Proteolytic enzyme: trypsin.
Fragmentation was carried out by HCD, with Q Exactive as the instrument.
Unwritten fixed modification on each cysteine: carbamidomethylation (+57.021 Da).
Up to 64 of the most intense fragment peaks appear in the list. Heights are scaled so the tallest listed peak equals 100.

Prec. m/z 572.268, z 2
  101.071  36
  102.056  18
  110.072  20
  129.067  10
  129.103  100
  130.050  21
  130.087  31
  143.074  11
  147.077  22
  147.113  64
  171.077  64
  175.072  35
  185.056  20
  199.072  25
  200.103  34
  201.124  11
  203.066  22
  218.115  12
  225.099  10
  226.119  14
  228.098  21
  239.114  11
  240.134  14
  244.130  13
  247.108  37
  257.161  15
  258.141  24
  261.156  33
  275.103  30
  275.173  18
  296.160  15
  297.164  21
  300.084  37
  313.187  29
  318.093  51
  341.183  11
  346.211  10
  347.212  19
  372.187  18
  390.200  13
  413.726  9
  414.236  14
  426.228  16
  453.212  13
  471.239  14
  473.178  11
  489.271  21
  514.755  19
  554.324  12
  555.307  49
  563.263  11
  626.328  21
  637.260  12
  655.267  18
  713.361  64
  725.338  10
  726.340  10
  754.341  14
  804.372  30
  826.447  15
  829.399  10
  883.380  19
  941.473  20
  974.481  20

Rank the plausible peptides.
DSDLSHVQ(deam)NK
Chance of being right: 98%

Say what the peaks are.
147.113 y1, 261.156 y2, 390.200 y3, 489.271 y4, 626.328 y5, 713.361 y6, 826.447 y7, 413.726 y7²⁺, 941.473 y8, 471.239 y8²⁺, 514.755 y9²⁺, 203.066 b2, 318.093 b3, 655.267 b6, 754.341 b7, 883.380 b8, 129.103 y1-H2O, 130.087 y1-NH3, 244.130 y2-NH3, 372.187 y3-H2O, 185.056 b2-H2O, 300.084 b3-H2O, 637.260 b6-H2O, 175.072 a2, 726.340 a7, 563.263 precursor-H2O²⁺, 201.124 int. LS, 225.099 int. SH, 453.212 int. DLSH, 110.072 H immonium

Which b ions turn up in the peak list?
b2, b3, b6, b7 and b8.

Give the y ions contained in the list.
y1, y2, y3, y4, y5, y6, y7, y8 and y9.